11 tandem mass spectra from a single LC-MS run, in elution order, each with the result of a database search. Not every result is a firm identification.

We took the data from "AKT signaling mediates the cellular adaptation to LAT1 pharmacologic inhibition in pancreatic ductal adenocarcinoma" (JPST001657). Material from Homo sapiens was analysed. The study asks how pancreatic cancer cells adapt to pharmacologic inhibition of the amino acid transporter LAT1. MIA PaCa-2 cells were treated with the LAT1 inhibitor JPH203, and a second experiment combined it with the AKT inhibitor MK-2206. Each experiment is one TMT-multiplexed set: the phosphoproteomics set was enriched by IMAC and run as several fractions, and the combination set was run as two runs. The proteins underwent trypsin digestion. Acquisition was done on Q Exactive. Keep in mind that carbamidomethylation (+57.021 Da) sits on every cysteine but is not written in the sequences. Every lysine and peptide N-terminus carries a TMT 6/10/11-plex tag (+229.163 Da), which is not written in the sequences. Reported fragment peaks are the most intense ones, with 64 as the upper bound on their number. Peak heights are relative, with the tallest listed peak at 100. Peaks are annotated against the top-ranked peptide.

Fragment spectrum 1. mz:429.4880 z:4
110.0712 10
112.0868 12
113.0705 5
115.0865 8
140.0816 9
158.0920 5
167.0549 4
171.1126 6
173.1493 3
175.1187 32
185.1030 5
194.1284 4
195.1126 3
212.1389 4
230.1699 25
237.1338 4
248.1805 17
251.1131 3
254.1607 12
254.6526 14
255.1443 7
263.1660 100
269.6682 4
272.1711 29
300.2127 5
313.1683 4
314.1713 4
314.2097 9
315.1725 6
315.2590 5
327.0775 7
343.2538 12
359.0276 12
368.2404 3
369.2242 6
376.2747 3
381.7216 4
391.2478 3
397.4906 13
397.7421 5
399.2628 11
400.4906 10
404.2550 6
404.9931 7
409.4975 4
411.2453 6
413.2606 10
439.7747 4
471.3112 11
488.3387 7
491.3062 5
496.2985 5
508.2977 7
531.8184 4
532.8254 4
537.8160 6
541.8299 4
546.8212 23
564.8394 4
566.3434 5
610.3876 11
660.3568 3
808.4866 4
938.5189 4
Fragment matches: 175.1187 is y1 +R, 272.1711 is y2 +P, 263.1660 is y4++ +PR, 343.2538 is b1 +L, 471.3112 is b2 +Q, 314.2097 is b3++ +R, 413.2606 is b5++ +PT, 158.0920 is y1-NH3, 254.1607 is y2-H2O, 255.1443 is y2-NH3, 411.2453 is y3-NH3, 508.2977 is y4-NH3, 254.6526 is y4-NH3++, 610.3876 is b3-NH3, 808.4866 is b5-NH3, 404.2550 is b5-H2O++, 496.2985 is b7-H2O++, 546.8212 is b8-H3PO4++, 315.2590 is a1, 404.9931 is precursor-H3PO4++++, 112.0868 is imm. R-NH3, 230.1699 is cleaved tag
Call: LQRPTPST(ph)PRPR
Estimated confidence: fairly confident
Lower-ranked matches: LQRPTPS(ph)TPRPR - doubtful; LQRPT(ph)PSTPRPR - doubtful
Precursor error: -0.8 ppm
Neutral mass: 1713.923 Da
Residues whose order the peaks leave open: P4-T5, P6-T8, P9-R10

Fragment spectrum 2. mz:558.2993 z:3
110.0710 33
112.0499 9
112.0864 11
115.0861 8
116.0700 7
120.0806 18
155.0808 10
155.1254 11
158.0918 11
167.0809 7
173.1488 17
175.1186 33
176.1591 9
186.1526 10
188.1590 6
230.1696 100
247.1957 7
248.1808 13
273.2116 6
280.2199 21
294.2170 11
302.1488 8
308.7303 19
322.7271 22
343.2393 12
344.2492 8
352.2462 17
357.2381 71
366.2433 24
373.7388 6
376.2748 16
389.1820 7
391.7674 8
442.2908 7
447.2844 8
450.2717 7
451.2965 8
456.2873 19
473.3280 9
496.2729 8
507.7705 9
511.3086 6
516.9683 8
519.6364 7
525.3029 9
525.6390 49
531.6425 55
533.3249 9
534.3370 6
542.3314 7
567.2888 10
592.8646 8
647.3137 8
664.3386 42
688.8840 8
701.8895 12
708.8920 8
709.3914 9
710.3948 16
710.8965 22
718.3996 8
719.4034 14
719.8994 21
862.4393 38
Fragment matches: 175.1186 is y1 +R, 567.2888 is y5, 664.3386 is y6 +P, 862.4393 is y8 +PT, 294.2170 is b1++ +K, 322.7271 is b2++ +G, 158.0918 is y1-NH3, 647.3137 is y6-NH3, 357.2381 is b3-H3PO4++, 456.2873 is b5-H3PO4++, 496.2729 is b5-H2O++, 533.3249 is b7-H3PO4++, 525.6390 is precursor-H3PO4+++, 302.1488 is PGF internal, 389.1820 is PGFS internal, 112.0864 is imm. R-NH3, 120.0806 is imm. F, 230.1696 is cleaved tag
Call: KGS(ph)PTPGFSTR
Estimated confidence: confident
Precursor error: +0.6 ppm
Neutral mass: 1671.876 Da
Residues whose order the peaks leave open: P4-T5, G7-T10

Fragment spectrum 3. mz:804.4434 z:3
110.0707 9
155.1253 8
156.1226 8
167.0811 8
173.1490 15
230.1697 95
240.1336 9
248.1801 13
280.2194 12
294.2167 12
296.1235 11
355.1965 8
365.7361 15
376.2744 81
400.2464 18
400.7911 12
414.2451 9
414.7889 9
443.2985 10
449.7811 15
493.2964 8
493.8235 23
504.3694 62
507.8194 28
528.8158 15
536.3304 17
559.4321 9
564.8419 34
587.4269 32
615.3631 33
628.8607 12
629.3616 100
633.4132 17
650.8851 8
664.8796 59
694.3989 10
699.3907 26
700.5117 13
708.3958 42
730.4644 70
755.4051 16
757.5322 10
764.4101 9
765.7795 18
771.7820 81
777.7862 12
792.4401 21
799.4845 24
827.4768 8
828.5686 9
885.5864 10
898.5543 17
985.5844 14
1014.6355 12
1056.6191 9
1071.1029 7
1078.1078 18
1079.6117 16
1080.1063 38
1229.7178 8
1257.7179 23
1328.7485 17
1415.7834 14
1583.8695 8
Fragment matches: 376.2744 is y1 +K, 587.4269 is b1 +K, 294.2167 is b1++, 700.5117 is b2 +L, 828.5686 is b3 +Q, 414.7889 is b3++, 885.5864 is b4 +G, 443.2985 is b4++, 559.4321 is a1, 230.1697 is cleaved tag
Call: KLQGNM(ox)LLNSSMEDK
Estimated confidence: tentative
Lower-ranked matches: KLQGNMLLNSSM(ox)EDK - doubtful
Neutral mass: 2410.308 Da

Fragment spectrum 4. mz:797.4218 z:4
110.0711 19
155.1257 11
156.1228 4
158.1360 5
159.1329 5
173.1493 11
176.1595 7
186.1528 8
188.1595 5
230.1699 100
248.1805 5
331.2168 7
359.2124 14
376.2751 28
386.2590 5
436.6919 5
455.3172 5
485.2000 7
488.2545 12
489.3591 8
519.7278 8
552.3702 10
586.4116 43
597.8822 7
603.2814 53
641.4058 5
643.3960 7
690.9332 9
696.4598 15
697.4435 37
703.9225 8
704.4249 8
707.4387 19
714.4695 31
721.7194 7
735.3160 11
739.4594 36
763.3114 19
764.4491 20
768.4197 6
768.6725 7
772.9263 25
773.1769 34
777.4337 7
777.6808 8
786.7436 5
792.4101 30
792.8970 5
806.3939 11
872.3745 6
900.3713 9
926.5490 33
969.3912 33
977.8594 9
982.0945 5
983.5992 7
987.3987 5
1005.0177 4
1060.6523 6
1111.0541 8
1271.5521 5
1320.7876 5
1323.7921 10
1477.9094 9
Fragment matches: 376.2751 is y1 +K, 489.3591 is y2 +L, 586.4116 is y3 +P, 714.4695 is y4 +Q, 926.5490 is y6 +PD, 690.9332 is y8++ +PK, 1477.9094 is y9 +P, 739.4594 is y9++, 641.4058 is y11+++ +SK, 1060.6523 is y13++ +PT, 707.4387 is y13+++, 359.2124 is b1 +E, 488.2545 is b2 +E, 603.2814 is b3 +D, 763.3114 is b4 +C, 900.3713 is b5 +H, 696.4598 is y4-H2O, 697.4435 is y4-NH3, 969.3912 is b6-H3PO4, 485.2000 is b6-H3PO4++, 806.3939 is b10-H3PO4++, 331.2168 is a1, 735.3160 is a4, 872.3745 is a5, 772.9263 is precursor-H3PO4++++, 455.3172 is KP internal, 552.3702 is KPP internal, 643.3960 is PTSK internal, 764.4491 is PPKPD internal, 110.0711 is imm. H, 230.1699 is cleaved tag, 773.1769 is precursor-H3PO4++++ isotope
Call: EEDCHS(ph)PTSKPPKPDQPLK
Estimated confidence: fairly confident
Precursor error: -0.7 ppm
Neutral mass: 3185.658 Da
Residues whose order the peaks leave open: P7-T8, S9-K10, P12-K13, P14-D15

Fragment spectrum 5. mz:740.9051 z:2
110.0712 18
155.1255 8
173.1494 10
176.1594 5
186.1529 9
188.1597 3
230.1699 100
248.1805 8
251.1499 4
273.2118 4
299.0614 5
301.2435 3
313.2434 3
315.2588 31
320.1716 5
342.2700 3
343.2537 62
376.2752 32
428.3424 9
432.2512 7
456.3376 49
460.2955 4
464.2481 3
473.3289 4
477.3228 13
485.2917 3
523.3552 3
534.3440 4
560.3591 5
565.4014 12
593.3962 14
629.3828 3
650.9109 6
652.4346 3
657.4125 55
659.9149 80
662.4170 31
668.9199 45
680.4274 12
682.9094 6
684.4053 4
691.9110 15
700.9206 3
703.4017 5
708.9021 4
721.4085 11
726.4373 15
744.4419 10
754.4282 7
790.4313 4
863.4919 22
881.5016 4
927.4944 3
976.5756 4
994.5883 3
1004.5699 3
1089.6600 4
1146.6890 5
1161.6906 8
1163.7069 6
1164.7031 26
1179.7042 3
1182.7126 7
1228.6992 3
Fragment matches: 376.2752 is y1 +K, 477.3228 is y2 +T, 721.4085 is y4 +PM(ox), 343.2537 is b1 +L, 456.3376 is b2 +L, 593.3962 is b3 +H, 460.2955 is y2-NH3, 560.3591 is y3-CH4SO, 657.4125 is y4-CH4SO, 703.4017 is y4-H2O, 790.4313 is y5-H3PO4, 927.4944 is y6-H3PO4, 464.2481 is y6-H3PO4++, 662.4170 is b4-H3PO4, 315.2588 is a1, 428.3424 is a2, 565.4014 is a3, 691.9110 is precursor-H3PO4++, 708.9021 is precursor-CH4SO++, 110.0712 is imm. H, 230.1699 is cleaved tag
Call: LLHS(ph)PM(ox)TK
Estimated confidence: confident
Precursor error: +2.0 ppm
Neutral mass: 1479.796 Da
Residues whose order the peaks leave open: P5-M6

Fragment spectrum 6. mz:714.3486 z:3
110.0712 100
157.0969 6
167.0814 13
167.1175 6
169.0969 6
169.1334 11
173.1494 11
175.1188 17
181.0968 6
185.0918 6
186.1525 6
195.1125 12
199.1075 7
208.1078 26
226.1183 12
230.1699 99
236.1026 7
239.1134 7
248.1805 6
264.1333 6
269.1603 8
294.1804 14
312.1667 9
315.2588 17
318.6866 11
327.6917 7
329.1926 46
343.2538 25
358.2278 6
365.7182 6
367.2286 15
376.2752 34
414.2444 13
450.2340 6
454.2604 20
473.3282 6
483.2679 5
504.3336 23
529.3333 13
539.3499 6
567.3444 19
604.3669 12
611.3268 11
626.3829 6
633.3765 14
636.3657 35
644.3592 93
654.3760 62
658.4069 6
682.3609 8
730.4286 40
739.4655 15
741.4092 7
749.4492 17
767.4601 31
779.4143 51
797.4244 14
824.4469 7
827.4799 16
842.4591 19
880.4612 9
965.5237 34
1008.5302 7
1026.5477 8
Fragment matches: 175.1188 is y1 +R, 329.1926 is y3 +PG, 343.2538 is b1 +I, 529.3333 is b2 +W, 644.3592 is b3 +D, 741.4092 is b4 +P, 842.4591 is b5 +T, 1026.5477 is b7 +PS, 312.1667 is y3-NH3, 483.2679 is y5-H3PO4, 611.3268 is y7-H3PO4, 682.3609 is y8-H3PO4, 779.4143 is y9-H3PO4, 880.4612 is y10-H3PO4, 824.4469 is b5-H2O, 1008.5302 is b7-H2O, 315.2588 is a1, 226.1183 is PAG internal, 110.0712 is imm. H, 230.1699 is cleaved tag
Call: IWDPTPSHTPAGAAT(ph)PGR
Estimated confidence: fairly confident
Precursor error: -3.1 ppm
Neutral mass: 2140.024 Da
Residues whose order the peaks leave open: P6-S7, H8-T15, P16-G17

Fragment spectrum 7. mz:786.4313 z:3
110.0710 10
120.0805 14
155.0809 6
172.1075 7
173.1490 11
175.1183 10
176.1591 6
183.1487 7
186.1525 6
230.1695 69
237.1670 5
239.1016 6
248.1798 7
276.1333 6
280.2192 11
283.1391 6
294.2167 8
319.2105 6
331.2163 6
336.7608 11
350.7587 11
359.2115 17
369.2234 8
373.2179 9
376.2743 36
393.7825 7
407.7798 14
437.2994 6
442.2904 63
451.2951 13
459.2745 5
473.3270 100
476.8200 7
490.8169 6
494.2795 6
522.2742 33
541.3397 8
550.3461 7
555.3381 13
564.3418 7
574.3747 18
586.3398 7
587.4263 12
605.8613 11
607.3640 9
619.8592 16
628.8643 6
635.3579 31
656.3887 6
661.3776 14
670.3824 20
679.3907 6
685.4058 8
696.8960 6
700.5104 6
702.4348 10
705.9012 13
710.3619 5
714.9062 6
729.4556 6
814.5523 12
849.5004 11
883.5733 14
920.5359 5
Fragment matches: 376.2743 is y1 +K, 473.3270 is y2 +P, 237.1670 is y2++, 574.3747 is y3 +T, 702.4348 is y4 +Q, 849.5004 is y5 +F, 920.5359 is y6 +A, 587.4263 is b1 +K, 294.2167 is b1++, 700.5104 is b2 +L, 350.7587 is b2++, 814.5523 is b3 +N, 407.7798 is b3++, 685.4058 is y4-NH3, 883.5733 is b4-H3PO4, 442.2904 is b4-H3PO4++, 490.8169 is b5-H3PO4++, 555.3381 is b6-H3PO4++, 619.8592 is b7-H3PO4++, 670.3824 is b8-H3PO4++, 710.3619 is b8-H2O++, 705.9012 is b9-H3PO4++, 276.1333 is FQ internal, 120.0805 is imm. F, 230.1695 is cleaved tag
Call: KLNS(ph)PEETAFQTPK
Estimated confidence: confident
Precursor error: +3.1 ppm
Neutral mass: 2356.272 Da
Residues whose order the peaks leave open: S4-T8

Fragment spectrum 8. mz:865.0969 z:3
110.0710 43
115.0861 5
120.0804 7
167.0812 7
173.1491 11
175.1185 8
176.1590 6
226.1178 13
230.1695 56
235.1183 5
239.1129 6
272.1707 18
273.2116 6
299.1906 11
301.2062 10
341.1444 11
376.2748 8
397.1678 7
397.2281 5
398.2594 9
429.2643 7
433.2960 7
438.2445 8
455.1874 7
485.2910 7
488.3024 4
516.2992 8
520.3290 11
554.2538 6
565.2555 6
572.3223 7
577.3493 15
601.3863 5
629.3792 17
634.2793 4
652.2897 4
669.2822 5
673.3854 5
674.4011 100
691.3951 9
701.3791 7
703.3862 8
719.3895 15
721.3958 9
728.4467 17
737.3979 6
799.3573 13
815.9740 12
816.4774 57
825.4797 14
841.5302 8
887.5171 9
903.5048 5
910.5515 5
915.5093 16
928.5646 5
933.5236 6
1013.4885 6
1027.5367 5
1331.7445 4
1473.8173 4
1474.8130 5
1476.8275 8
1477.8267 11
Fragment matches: 376.2748 is y1 +K, 433.2960 is y2 +G, 520.3290 is y3 +S, 577.3493 is y4 +G, 674.4011 is y5 +P, 1027.5367 is y8 +DTH, 397.1678 is b1 +S(ph), 1013.4885 is b7, 397.2281 is y6-H2O++, 398.2594 is b2-H3PO4, 485.2910 is b3-H3PO4, 565.2555 is b3-H2O, 572.3223 is b4-H3PO4, 652.2897 is b4-H2O, 719.3895 is b5-H3PO4, 799.3573 is b5-H2O, 915.5093 is b7-H3PO4, 341.1444 is PQD internal, 455.1874 is PQDN internal, 554.2538 is PQDNV internal, 669.2822 is PQDNVD internal, 110.0710 is imm. H, 120.0804 is imm. F, 230.1695 is cleaved tag
Call: S(ph)VSSFPVPQDNVDTHPGSGK
Estimated confidence: confident
Precursor error: +2.4 ppm
Neutral mass: 2592.269 Da
Residues whose order the peaks leave open: V2-V7, P8-V12, D13-H15

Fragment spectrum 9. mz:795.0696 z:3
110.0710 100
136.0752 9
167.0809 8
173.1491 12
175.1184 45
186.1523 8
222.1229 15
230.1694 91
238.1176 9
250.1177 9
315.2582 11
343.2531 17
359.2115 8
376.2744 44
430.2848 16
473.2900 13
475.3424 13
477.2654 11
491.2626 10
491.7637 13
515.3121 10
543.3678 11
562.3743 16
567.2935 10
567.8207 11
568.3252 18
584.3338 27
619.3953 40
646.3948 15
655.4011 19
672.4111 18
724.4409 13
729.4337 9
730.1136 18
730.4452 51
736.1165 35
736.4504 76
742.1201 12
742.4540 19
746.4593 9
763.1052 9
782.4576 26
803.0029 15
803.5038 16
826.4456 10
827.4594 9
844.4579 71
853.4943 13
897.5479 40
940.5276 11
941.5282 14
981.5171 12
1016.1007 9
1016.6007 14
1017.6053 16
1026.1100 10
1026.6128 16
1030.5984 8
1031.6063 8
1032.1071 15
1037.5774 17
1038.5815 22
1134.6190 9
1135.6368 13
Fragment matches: 376.2744 is y1 +K, 475.3424 is y2 +V, 562.3743 is y3 +S, 619.3953 is y4 +G, 782.4576 is y5 +Y, 853.4943 is y6 +A, 940.5276 is y7 +S, 1037.5774 is y8 +P, 567.8207 is y9++ +P, 343.2531 is b1 +L, 430.2848 is b2 +S, 543.3678 is b3 +L, 672.4111 is b4 +E, 729.4337 is b5 +G, 844.4579 is b6 +D, 981.5171 is b7 +H, 491.2626 is b7++, 826.4456 is b6-H2O, 315.2582 is a1, 110.0710 is imm. H, 136.0752 is imm. Y, 230.1694 is cleaved tag, 941.5282 is y7 isotope
Call: LSLEGDHST(ph)PPSAYGSVK
Estimated confidence: leaning
Lower-ranked matches: LSLEGDHS(ph)TPPSAYGSVK - doubtful
Neutral mass: 2382.187 Da

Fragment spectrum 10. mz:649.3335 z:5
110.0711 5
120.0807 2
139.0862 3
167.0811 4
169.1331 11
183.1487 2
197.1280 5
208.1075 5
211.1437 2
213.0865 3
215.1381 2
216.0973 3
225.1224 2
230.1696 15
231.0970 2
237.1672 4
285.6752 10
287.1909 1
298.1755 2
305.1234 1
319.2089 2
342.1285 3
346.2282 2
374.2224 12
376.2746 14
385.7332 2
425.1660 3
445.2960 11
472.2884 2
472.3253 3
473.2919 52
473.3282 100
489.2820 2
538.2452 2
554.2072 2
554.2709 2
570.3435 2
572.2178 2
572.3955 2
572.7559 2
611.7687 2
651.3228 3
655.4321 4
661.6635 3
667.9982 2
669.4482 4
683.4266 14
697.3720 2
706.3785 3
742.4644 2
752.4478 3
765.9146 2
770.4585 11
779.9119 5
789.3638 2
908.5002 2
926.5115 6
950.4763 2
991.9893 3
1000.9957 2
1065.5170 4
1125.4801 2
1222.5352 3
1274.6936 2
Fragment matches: 376.2746 is y1 +K, 473.3282 is y2 +P, 237.1672 is y2++, 572.3955 is y3 +V, 669.4482 is y4 +P, 287.1909 is b1 +G, 374.2224 is b2 +S, 473.2919 is b3 +V, 570.3435 is b4 +P, 683.4266 is b5 +L, 770.4585 is b6 +S, 752.4478 is b6-H2O, 926.5115 is b8-H3PO4, 346.2282 is a2, 445.2960 is a3, 655.4321 is a5, 742.4644 is a6, 169.1331 is VP-CO internal, 183.1487 is PL-CO internal, 197.1280 is VP internal, 211.1437 is PL internal, 213.0865 is PD internal, 215.1381 is IT internal, 216.0973 is TN internal, 231.0970 is ET internal, 298.1755 is PLS internal, 342.1285 is PDE internal, 554.2709 is PATHF internal, 572.2178 is PDETE internal, 651.3228 is PPATHF internal, 110.0711 is imm. H, 120.0807 is imm. F, 230.1696 is cleaved tag
Call: GSVPLSSS(ph)PPATHFPDETEITNPVPK
Estimated confidence: tentative
Lower-ranked matches: GSVPLSSSPPATHFPDETEIT(ph)NPVPK - doubtful; GSVPLSS(ph)SPPATHFPDETEITNPVPK - doubtful; GSVPLSSSPPATHFPDET(ph)EITNPVPK - doubtful
Neutral mass: 3241.631 Da

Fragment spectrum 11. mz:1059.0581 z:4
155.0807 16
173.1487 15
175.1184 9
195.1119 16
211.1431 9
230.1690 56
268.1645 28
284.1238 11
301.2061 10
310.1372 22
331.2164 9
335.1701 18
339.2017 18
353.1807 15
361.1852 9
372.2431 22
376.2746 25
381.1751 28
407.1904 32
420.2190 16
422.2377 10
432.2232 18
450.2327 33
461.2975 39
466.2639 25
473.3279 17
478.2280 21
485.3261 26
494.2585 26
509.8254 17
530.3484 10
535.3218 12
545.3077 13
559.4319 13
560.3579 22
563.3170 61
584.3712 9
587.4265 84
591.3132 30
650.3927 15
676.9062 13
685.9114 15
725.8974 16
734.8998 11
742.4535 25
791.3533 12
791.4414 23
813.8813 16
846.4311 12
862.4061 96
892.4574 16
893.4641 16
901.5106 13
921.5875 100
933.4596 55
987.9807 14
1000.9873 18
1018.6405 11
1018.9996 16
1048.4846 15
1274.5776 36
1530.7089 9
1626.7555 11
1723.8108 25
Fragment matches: 175.1184 is y1 +R, 420.2190 is y4 +TGS, 846.4311 is y8, 933.4596 is y9 +S, 1048.4846 is y10 +D, 1274.5776 is y12 +PE, 1626.7555 is y16, 813.8813 is y16++, 1723.8108 is y17 +P, 862.4061 is y17++, 587.4265 is b1 +K, 734.8998 is b10++, 791.4414 is b11++ +L, 921.5875 is b5-H3PO4, 461.2975 is b5-H3PO4++, 1018.6405 is b6-H3PO4, 509.8254 is b6-H3PO4++, 650.3927 is b9-H3PO4++, 685.9114 is b10-H3PO4++, 725.8974 is b10-H2O++, 742.4535 is b11-H3PO4++, 559.4319 is a1, 155.0807 is PG internal, 195.1119 is PP internal, 211.1431 is LP internal, 268.1645 is PLG internal, 284.1238 is PDA internal, 310.1372 is PPD internal, 339.2017 is PLGA internal, 353.1807 is PPSA internal, 381.1751 is PPDA internal, 407.1904 is PPPD internal, 450.2327 is PPPSA internal, 466.2639 is PPSAL internal, 478.2280 is PPPDA internal, 494.2585 is PPDAL internal, 563.3170 is PPPSAL internal, 591.3132 is PPPDAL internal, 230.1690 is cleaved tag
Call: KPPGT(ph)PPPSALPLGAPPPDALPPGPTPEDSPSLETGSR
Estimated confidence: fairly confident
Precursor error: +5.2 ppm
Neutral mass: 4232.203 Da
Residues whose order the peaks leave open: P2-A10, P12-L21, P23-T26, P27-E28, P31-E34, T35-S37